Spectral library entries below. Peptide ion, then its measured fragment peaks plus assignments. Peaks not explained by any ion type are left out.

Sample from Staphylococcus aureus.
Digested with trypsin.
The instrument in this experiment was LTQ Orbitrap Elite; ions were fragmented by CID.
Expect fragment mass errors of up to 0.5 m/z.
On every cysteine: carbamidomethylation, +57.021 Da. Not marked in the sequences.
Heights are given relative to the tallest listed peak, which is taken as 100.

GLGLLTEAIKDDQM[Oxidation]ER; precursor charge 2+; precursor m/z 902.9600
579.27 (33%)(y4) 666.42 (18%)(b7-H2O) 694.32 (54%)(y5) 732.86 (20%)(y12++) 737.43 (49%)(b8-H2O) 755.39 (19%)(b8) 809.26 (100%)(y6) 850.52 (31%)(b9-H2O)
868.54 (27%)(b9) 937.44 (85%)(y7) 938.44 (23%)(y7 M+1) 1050.58 (64%)(y8) 1111.69 (45%)(b11) 1121.60 (61%)(y9) 1122.66 (30%)(y9 M+1) 1226.73 (63%)(b12)
1227.78 (24%)(b12 M+1) 1250.63 (32%)(y10) 1351.67 (53%)(y11) 1352.70 (29%)(y11 M+1)
How sure: 0.99

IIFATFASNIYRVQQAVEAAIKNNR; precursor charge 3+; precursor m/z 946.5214
644.40 (47%)(y5) 715.47 (33%)(y6) 786.64 (21%)(y7) 798.80 (33%)(y21+++ or y14++) 908.91 (22%)(y24+++) 912.85 (50%)(b16++) 915.54 (32%)(y8) 994.31 (26%)(y17++)
1014.62 (25%)(y9) 1037.89 (66%)(y18++) 1073.46 (50%)(y19++) 1146.77 (32%)(y20++) 1197.43 (90%)(y21++) 1233.00 (32%)(y22++) 1306.57 (100%)(y23++)
How sure: 0.99